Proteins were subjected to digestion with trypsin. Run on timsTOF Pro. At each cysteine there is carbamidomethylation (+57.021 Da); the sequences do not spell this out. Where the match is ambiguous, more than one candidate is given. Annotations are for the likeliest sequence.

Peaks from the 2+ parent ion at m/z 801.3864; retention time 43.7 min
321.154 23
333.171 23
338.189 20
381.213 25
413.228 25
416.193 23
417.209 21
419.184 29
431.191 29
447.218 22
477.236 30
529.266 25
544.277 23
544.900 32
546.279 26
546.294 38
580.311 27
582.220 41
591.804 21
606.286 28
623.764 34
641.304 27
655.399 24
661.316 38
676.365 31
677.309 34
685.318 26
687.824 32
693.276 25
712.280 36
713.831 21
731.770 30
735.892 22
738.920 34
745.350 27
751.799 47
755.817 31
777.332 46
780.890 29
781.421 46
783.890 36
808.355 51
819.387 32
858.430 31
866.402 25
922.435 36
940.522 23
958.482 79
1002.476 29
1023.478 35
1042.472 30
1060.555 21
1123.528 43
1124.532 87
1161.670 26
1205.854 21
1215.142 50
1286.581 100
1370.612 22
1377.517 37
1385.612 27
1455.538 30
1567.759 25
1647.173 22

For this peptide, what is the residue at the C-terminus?
K, lysine.

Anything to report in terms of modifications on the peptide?
Affirmative: oxidation on M8.

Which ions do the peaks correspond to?
y3: 333.171
y4: 447.218
y5-NH3: 529.266
y5: 546.294
y6: 661.316
y12-H2O 2+: 685.318
y7: 808.355
y9-CH4SO: 958.482
y10: 1123.528
y11: 1286.581
y12-NH3: 1370.612

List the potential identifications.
{"LTTYTTLM[Oxidation]DVNEGK": "99%"}

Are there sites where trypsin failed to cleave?
The peptide contains none.

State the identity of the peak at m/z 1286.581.
You are looking at y11 at m/z 1286.581, which corresponds to the last 11 residues (YTTLMDVNEGK), charge 1+.